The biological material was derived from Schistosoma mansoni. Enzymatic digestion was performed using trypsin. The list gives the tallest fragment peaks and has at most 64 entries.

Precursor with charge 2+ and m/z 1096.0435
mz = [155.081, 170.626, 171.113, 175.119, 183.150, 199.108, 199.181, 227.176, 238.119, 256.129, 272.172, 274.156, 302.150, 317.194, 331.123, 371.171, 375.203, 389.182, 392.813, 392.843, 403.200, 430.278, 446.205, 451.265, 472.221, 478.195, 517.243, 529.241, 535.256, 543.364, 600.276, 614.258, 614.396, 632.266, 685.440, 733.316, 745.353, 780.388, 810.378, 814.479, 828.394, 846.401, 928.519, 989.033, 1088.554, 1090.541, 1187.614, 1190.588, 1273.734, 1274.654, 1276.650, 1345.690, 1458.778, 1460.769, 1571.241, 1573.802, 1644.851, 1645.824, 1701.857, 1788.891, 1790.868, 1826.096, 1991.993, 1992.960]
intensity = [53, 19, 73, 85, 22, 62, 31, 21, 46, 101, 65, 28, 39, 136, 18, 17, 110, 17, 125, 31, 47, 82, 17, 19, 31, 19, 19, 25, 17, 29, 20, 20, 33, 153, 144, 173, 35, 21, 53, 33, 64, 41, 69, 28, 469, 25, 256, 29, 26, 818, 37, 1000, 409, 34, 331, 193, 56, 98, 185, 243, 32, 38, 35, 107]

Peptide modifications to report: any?
Yes, report carbamidomethylation on C13.

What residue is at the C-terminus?
It is arginine (R).

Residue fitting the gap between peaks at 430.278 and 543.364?
It works out to 113.086, which fits leucine or isoleucine (L/I) (residue mass 113.084).

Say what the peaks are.
mz,ion
175.12,y1 +R
317.19,y3 +AA
430.28,y4 +I
543.36,y5 +L
614.40,y6 +A
685.44,y7 +A
814.48,y8 +E
928.52,y9 +N
1088.55,y10 +C[Carbamidomethyl]
1187.61,y11 +V
1274.65,y12 +S
1345.69,y13 +A
1458.78,y14 +I
1573.80,y15 +D
1644.85,y16 +A
1701.86,y17 +G
1788.89,y18 +S
199.11,b2 +TP
256.13,b3 +G
403.20,b4 +F
733.32,b8
846.40,b9 +I
238.12,b3-H2O
472.22,b5-H2O
529.24,b6-H2O
600.28,b7-H2O
828.39,b9-H2O
171.11,a2
375.20,a4
155.08,int PG
199.18,int LI-CO
227.18,int LI
302.15,int PGF
331.12,int SGAD
389.18,int PGFS
446.21,int PGFSG
517.24,int PGFSGA

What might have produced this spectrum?
1. TPGFSGADIASVC[Carbamidomethyl]NEAALIAAR | confident, 99%

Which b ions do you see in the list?
b2, b3, b4, b8 and b9.

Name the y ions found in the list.
y1, y3, y4, y5, y6, y7, y8, y9, y10, y11, y12, y13, y14, y15, y16, y17 and y18.